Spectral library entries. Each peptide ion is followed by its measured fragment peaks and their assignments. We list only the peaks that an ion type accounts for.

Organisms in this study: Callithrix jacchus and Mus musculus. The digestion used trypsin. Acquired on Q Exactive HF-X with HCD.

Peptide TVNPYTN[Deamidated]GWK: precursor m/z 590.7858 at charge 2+
MZ=84.081 y=35 ion=imm. K-NH3
MZ=87.056 y=9 ion=imm. N
MZ=129.102 y=56 ion=y1-H2O
MZ=130.086 y=14 ion=y1-NH3
MZ=136.076 y=100 ion=imm. Y
MZ=147.113 y=29 ion=y1
MZ=173.128 y=57 ion=a2
MZ=201.123 y=29 ion=b2
MZ=390.212 y=8 ion=y3
MZ=505.238 y=10 ion=y4
MZ=606.286 y=8 ion=y5
MZ=866.394 y=13 ion=y7
Confidence in the match: 99%

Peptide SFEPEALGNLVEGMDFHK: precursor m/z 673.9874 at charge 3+
MZ=147.113 y=4 ion=y1
MZ=199.107 y=7 ion=internal EP-CO
MZ=201.086 y=4 ion=internal EA
MZ=207.112 y=100 ion=a2
MZ=209.092 y=3 ion=internal EP-H2O
MZ=227.102 y=15 ion=internal EP
MZ=235.107 y=38 ion=b2
MZ=277.118 y=3 ion=internal FE
MZ=284.171 y=9 ion=y2
MZ=298.140 y=18 ion=internal PEA
MZ=364.148 y=4 ion=b3
MZ=411.223 y=5 ion=internal PEAL
MZ=431.238 y=7 ion=y3
MZ=546.264 y=4 ion=y4
MZ=582.282 y=5 ion=internal PEALGN
MZ=734.328 y=14 ion=y6
MZ=845.357 y=5 ion=y7-H2O
MZ=863.367 y=17 ion=y7
MZ=962.438 y=12 ion=y8
MZ=1075.514 y=3 ion=y9
MZ=1246.580 y=10 ion=y11
Confidence in the match: 99%